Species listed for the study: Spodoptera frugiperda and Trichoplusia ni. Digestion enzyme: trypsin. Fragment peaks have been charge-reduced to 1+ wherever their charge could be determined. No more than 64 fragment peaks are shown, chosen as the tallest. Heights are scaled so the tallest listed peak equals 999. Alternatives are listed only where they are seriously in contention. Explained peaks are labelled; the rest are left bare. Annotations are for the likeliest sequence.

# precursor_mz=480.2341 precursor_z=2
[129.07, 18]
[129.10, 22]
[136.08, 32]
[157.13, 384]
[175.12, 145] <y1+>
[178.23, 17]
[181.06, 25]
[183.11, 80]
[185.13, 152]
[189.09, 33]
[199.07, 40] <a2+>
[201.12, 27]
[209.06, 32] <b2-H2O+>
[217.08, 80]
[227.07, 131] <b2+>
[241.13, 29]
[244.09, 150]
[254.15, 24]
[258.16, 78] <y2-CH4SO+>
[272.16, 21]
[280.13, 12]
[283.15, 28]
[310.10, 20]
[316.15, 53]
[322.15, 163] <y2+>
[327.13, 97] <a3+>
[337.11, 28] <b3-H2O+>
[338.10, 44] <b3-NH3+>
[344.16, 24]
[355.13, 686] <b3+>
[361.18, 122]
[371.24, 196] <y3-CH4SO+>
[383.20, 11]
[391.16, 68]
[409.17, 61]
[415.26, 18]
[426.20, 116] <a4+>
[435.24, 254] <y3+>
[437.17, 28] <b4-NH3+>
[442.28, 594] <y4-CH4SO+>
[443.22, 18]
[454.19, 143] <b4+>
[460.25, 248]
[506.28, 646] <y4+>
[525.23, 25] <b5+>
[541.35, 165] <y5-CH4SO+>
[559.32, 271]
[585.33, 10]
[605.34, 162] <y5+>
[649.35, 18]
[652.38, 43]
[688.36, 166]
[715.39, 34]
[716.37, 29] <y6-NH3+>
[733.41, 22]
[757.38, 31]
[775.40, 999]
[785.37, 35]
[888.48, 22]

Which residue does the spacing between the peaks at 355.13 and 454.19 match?
It works out to 99.06, which fits valine (V) (residue mass 99.07).

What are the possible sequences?
(-17.03)-QDQVAIM(+15.99)R
Estimated confidence: confident
Next best: none in contention

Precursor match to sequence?
By calculation the m/z is 480.2344, which means an error of -0.6 ppm.